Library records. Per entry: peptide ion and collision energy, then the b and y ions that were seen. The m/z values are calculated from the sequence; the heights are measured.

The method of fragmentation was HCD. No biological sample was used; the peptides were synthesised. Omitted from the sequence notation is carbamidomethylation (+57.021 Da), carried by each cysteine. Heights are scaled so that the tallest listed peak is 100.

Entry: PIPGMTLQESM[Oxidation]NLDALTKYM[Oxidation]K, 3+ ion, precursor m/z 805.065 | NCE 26
147.113   3 y1 / 211.144   21 b2
435.741   3 y7^2 / 457.212   5 y3
493.255   2 y8^2 / 549.797   2 y9^2
585.307   2 y4 / 680.336   2 y11^2
686.354   5 y5 / 723.852   2 y12^2
788.373   3 y13^2 / 799.438   10 y6
852.403   4 y14^2 / 870.475   6 y7
908.945   4 y15^2 / 959.468   7 y16^2
967.492   2 b9 / 985.502   10 y8
1024.989   3 y17^2 / 1053.499   9 y18^2
1102.026   100 y19^2 / 1212.629   2 y10
1446.697   2 y12 / 1575.739   2 y13

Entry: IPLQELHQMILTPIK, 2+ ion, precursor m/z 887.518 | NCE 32
147.113   23 y1 / 211.144   35 b2
260.197   9 y2 / 324.228   7 b3
357.250   100 y3 / 452.287   10 b4
458.297   32 y4 / 480.269   14 b8^2
540.815   1 y9^2 / 545.789   22 b9^2
571.381   12 y5 / 581.329   23 b5
602.331   19 b10^2 / 658.873   4 b11^2
684.465   7 y6 / 694.413   9 b6
709.397   3 b12^2 / 725.908   9 y12^2
757.924   6 b13^2 / 782.450   10 y13^2
815.506   10 y7 / 830.976   75 y14^2
831.472   71 b7 / 943.565   12 y8
959.531   14 b8 / 1080.623   28 y9
1090.571   25 b9 / 1193.708   13 y10
1203.655   26 b10 / 1316.740   16 b11
1322.750   13 y11 / 1417.787   10 b12
1450.809   9 y12 / 1563.893   9 y13
1627.924   1 b14

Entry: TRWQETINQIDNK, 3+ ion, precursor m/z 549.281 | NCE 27
147.113   18 y1 / 258.156   7 b2
261.156   21 y2 / 351.172   12 b5^2
366.188   7 y6^2 / 376.183   21 y3
401.696   25 b6^2 / 444.235   4 b3
458.238   4 b7^2 / 489.267   39 y4
515.259   4 b8^2 / 572.294   21 b4
579.289   12 b9^2 / 617.325   19 y5
635.831   6 b10^2 / 731.368   100 y6
802.384   61 b6 / 844.452   19 y7
915.468   24 b7 / 945.500   9 y8
1029.511   6 b8

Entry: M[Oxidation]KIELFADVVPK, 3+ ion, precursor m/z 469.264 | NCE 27
147.113   16 y1 / 244.166   100 y2
259.636   2 b4^2 / 276.138   7 b2
314.687   8 y6^2 / 316.178   6 b5^2
343.234   23 y3 / 388.221   10 y7^2
389.222   9 b3 / 389.712   7 b6^2
425.231   1 b7^2 / 442.302   24 y4
482.744   6 b8^2 / 518.264   34 b4
532.278   6 b9^2 / 557.329   62 y5
628.366   97 y6 / 631.348   76 b5
775.435   30 y7 / 778.417   22 b6
849.454   1 b7 / 888.519   5 y8
964.481   6 b8 / 1017.562   6 y9

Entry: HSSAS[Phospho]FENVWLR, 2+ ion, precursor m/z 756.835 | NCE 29
175.119   24 y1 / 225.098   100 b2
288.203   15 y2 / 312.130   9 b3
383.167   12 b4 / 474.282   15 y3
573.351   8 y4 / 687.394   20 y5
816.436   9 y6 / 963.505   29 y7
1039.388   6 b9 / 1130.503   8 y8
1225.467   7 b10 / 1288.572   27 y10
1375.604   19 y11

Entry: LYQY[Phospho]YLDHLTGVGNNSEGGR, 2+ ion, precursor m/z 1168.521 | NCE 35
175.119   9 y1 / 277.155   10 b2
289.162   26 y3 / 405.213   26 b3
418.204   6 y4 / 505.237   7 y5
648.243   32 b4 / 733.322   6 y7
790.344   55 y8 / 811.306   10 b5
889.412   8 y9 / 924.390   5 b6
946.434   75 y10 / 1047.481   100 y11
1160.565   69 y12 / 1176.476   20 b8
1289.560   7 b9 / 1297.624   77 y13
1412.651   25 y14 / 1525.735   8 y15

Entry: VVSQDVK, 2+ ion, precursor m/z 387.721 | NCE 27
147.113   4 y1 / 199.144   15 b2
246.181   16 y2 / 361.208   6 y3
489.267   2 y4 / 529.262   2 b5
576.299   100 y5 / 675.367   29 y6

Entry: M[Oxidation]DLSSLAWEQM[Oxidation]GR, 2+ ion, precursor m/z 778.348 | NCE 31
175.119   8 y1 / 232.140   11 y2
263.070   92 b2 / 376.154   100 b3
379.176   11 y3 / 447.200   3 y7^2
463.186   18 b4 / 507.234   22 y4
550.218   6 b5 / 636.277   37 y5
647.316   2 y11^2 / 663.302   5 b6
734.339   7 b7 / 822.356   63 y6
893.393   76 y7 / 1006.477   24 y8
1093.510   34 y9 / 1180.542   56 y10
1293.626   8 y11 / 1408.653   5 y12

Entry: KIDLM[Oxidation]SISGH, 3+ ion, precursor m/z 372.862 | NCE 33
156.077   100 y1 / 213.098   25 y2
242.186   2 b2 / 300.130   58 y3
309.170   2 b5^2 / 357.213   11 b3
413.214   8 y4 / 470.297   25 b4
500.246   11 y5 / 617.333   1 b5